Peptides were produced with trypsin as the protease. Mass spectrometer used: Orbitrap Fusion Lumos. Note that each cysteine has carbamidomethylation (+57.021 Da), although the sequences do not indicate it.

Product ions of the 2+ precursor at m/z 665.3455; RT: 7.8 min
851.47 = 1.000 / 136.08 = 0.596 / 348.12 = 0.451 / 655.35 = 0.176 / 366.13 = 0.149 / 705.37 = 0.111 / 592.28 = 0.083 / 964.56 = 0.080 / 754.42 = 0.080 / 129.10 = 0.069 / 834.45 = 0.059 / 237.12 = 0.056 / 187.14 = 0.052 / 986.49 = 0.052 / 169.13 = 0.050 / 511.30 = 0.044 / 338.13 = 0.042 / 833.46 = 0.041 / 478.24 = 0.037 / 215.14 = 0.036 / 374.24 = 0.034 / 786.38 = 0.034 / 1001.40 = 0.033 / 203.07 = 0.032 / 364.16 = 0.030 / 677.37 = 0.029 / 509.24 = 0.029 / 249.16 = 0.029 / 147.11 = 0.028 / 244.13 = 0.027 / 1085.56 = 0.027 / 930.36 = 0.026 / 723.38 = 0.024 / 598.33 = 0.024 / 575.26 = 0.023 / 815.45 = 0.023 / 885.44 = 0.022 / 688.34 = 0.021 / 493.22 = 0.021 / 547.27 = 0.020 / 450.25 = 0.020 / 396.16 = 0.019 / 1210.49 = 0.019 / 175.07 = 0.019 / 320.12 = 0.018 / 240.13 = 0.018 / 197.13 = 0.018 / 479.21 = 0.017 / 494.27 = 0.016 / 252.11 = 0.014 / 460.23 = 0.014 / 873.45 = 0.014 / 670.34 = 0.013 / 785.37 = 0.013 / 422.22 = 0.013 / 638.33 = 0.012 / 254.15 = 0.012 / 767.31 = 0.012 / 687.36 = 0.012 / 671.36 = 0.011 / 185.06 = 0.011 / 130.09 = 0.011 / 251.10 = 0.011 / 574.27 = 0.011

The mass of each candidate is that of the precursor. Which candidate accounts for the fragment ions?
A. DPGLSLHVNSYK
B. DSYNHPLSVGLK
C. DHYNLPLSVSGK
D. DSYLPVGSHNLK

The answer is D, DSYLPVGSHNLK. b and y ion matches: 2 for A, 5 for B, 2 for C and 11 for D.

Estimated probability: 99%
Peaks accounted for: 129.10: y1-H2O, 130.09: y1-NH3, 136.08: Imm-Y, 147.11: y1, 169.13: int. PV-CO, 175.07: a2, 185.06: b2-H2O, 197.13: int. PV, 203.07: b2, 244.13: int. VGS, 251.10: int. SY, 252.11: int. HN, 254.15: int. PVG, 338.13: a3, 348.12: b3-H2O, 366.13: b3, 374.24: y3, 396.16: int. GSHN, 478.24: int. PVGSH, 479.21: b4, 511.30: y4, 592.28: int. PVGSHN, 598.33: y5, 638.33: y6-NH3, 655.35: y6, 754.42: y7, 833.46: y8-H2O, 834.45: y8-NH3, 851.47: y8, 964.56: y9